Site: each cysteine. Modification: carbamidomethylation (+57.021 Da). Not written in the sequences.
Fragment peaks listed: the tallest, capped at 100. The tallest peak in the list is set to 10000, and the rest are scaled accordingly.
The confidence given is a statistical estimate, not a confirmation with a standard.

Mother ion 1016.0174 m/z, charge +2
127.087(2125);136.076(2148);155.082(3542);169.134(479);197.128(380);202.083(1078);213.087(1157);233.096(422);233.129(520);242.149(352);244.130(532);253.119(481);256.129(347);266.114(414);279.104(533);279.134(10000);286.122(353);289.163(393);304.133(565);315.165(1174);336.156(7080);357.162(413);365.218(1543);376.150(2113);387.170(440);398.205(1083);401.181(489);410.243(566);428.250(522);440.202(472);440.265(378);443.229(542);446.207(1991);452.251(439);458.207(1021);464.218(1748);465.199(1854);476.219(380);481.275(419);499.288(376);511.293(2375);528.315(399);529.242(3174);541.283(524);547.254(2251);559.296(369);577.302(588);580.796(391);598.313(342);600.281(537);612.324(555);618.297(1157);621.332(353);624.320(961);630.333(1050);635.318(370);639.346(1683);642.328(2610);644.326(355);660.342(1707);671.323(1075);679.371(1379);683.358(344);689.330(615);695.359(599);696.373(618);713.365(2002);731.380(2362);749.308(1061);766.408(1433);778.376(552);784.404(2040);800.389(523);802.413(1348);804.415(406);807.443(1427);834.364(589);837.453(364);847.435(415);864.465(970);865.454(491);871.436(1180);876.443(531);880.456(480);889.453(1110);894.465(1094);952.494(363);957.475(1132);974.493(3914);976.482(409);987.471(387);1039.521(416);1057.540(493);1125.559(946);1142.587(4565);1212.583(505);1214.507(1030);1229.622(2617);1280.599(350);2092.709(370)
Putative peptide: TMATAALAASPAPVSNLQGPY
Confidence: 99%
Mods: none; Precursor mass error: +2.9 ppm; Bonds covered: 14 of 20; Protein: Voltage-dependent L-type calcium channel subunit beta-1 (CACNB1, Q02641); Residues the ladder does not order: T1-M2, T4-A5, P11-A12, P13-V14, S15-N16, P20-Y21
Assigned peaks:
y_2+	279.134
y_3+	336.156
y_4+	464.218
y_5+	577.302
y_7+	778.376
y_9+	974.493
y_11+	1142.587
y_12+	1229.622
b_2+	233.096
b_3+	304.133
b_5+	476.219
b_6+	547.254
b_7+	660.342
b_8+	731.380
b_9+	802.413
b_10+	889.453
b_12+	1057.540
y_4-H2O+	446.207
y_9-NH3+	957.475
y_11-NH3+	1125.559
y_12-NH3+	1212.583
b_3-H2O+	286.122
b_4-H2O+	387.170
b_5-H2O+	458.207
b_6-H2O+	529.242
b_7-H2O+	642.328
b_8-H2O+	713.365
b_9-H2O+	784.404
b_10-H2O+	871.436
b_12-H2O+	1039.521
int(GP-CO)	127.087
int(GP)	155.082
int(PV-CO)	169.134
int(PV)	197.128
int(SN)	202.083
int(LQ)	242.149
int(ATA)	244.130
int(ASP)	256.129
int(SNL)	315.165
int(PAPV)	365.218
int(PVSN)	398.205
int(SNLQ)	443.229
int(PAPVS)	452.251
int(PVSNL)	511.293
int(PVSNLQ)	639.346
imm(Y)	136.076

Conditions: Sample origin: Homo sapiens. Spectra were acquired by HCD fragmentation.